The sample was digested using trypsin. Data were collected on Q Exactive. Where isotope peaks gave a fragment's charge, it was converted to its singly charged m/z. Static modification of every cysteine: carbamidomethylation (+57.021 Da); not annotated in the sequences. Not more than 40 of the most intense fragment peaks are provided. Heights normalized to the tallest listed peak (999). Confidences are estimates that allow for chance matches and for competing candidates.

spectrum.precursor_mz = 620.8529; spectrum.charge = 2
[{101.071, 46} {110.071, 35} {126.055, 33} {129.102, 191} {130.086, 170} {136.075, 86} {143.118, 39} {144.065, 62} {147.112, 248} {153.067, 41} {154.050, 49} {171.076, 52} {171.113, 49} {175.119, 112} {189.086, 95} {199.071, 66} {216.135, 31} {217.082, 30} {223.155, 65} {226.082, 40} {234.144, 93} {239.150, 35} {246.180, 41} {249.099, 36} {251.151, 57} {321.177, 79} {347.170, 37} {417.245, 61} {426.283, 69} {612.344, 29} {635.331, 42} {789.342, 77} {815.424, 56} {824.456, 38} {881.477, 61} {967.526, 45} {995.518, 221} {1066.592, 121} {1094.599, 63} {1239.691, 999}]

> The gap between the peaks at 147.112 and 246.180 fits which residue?
With a residue mass of 99.068, valine (V) matches the gap of 99.068.

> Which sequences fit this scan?
GLVRPATEGNVK
Confidence in the match: 0.99

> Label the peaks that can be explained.
y1-H2O	129.10
y1-NH3	130.09
a2	143.12
y1	147.11
b2	171.11
y2	246.18
y4	417.25
b4	426.28
p-NH3++	612.34
y8	815.42
b8	824.46
b9	881.48
a10	967.53
b10	995.52
a11	1066.59
b11	1094.60

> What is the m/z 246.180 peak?
The peak at m/z 246.180 is the ion y2, which here means the last 2 residues (VK), charge 1+.

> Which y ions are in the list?
y1, y2, y4 and y8.

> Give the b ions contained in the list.
b2, b4, b8, b9, b10 and b11.